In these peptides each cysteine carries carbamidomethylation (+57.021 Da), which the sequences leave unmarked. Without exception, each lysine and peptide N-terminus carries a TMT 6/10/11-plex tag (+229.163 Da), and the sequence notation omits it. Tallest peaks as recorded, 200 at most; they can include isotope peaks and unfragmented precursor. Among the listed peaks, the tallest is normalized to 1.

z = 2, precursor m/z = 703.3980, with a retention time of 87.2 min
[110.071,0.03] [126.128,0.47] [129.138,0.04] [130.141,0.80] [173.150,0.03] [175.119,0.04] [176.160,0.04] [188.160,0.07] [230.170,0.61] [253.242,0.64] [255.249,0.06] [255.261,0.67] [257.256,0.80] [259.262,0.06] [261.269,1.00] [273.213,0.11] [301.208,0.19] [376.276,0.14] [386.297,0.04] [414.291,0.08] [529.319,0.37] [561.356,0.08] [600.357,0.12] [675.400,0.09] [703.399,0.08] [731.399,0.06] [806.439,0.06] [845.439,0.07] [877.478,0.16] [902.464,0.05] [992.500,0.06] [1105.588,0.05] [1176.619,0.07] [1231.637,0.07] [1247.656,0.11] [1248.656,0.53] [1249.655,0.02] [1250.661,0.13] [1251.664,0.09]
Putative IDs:
1) ALDAMNGQK - 99%
Mods: only the fixed ones
Chemical formula: C54[13C]8H106N14[15N]2O18S
Calculated mass: 1404.7801 Da
Share of listed intensity explained: 46%
From protein: Heterogeneous nuclear ribonucleoprotein R (MGAL_10B033442, A0A8B6EPK5)
Position in protein: 383-391
Measured neutral mass: 1404.781 Da
Order not fixed by the main ion series: none
Identified fragments: 126.128 tag reporter; 129.138 tag reporter; 130.141 tag reporter; 230.170 intact tag; 273.213 a1+; 301.208 b1+; 376.276 y1+; 386.297 a2+; 414.291 b2+; 529.319 b3+; 561.356 y3+; 600.357 b4+; 675.400 y4+; 703.399 precursor++; 731.399 b5+; 806.439 y5+; 845.439 b6+; 877.478 y6+; 902.464 b7+; 992.500 y7+; 1105.588 y8+

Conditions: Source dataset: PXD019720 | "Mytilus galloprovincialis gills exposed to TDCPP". In terms of species, the sample is from Mytilus galloprovincialis. Experimental condition: run type: fraction series; material: gills; mixed conditions: control, solvent control (acetone) and TDCPP 10 µg/L at 7 and 28 days; extract: high pH reversed-phase peptide fraction; fraction: fraction 5. The digest was prepared with trypsin. These spectra were measured on LTQ Orbitrap Elite.